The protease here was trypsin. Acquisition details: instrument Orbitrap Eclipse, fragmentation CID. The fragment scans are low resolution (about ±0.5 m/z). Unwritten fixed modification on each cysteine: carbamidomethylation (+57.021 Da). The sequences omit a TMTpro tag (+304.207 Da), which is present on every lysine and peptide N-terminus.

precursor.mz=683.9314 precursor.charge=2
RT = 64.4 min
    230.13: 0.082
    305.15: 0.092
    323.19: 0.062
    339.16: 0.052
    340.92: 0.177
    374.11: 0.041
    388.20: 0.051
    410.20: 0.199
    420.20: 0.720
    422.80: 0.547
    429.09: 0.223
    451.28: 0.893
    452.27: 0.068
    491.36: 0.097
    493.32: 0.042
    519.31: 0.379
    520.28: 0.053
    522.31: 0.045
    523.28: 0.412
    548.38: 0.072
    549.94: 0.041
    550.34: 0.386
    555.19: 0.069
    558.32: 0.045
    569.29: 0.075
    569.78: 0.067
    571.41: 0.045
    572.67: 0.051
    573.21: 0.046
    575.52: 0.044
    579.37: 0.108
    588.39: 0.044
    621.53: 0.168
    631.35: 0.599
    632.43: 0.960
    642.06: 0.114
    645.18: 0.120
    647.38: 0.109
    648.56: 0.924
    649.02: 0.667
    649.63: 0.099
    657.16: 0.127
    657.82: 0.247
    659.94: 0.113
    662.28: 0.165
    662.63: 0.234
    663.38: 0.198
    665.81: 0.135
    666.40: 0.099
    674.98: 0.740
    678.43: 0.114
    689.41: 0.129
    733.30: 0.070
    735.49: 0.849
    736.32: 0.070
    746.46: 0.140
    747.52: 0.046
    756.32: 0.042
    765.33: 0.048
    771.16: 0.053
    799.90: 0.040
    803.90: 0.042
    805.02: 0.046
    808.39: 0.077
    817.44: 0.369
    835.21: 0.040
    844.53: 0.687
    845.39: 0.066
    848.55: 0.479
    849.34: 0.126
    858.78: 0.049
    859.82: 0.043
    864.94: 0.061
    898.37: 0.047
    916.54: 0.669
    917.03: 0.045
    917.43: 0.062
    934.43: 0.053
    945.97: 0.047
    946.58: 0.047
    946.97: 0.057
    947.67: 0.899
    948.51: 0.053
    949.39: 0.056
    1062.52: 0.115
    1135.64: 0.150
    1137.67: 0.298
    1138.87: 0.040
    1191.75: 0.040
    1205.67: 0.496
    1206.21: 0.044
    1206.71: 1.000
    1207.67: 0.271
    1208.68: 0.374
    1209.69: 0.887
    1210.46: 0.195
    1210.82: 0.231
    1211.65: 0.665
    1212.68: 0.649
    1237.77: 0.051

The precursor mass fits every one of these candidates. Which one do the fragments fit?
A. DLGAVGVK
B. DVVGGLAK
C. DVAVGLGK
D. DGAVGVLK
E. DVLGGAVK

Chosen: E (DVLGGAVK).

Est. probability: 0.99
Matched peaks:
b1: 420.20
y1: 451.28
y1 isotope: 452.27
a2: 491.36
b2: 519.31
b2 isotope: 520.28
y2: 550.34
y3: 621.53
b3: 632.43
precursor-H2O²⁺: 674.98
y4: 678.43
b4: 689.41
y5: 735.49
y5 isotope: 736.32
b5: 746.46
b5 isotope: 747.52
b6: 817.44
y6: 848.55
b7: 916.54
y7: 947.67
y7 isotope: 948.51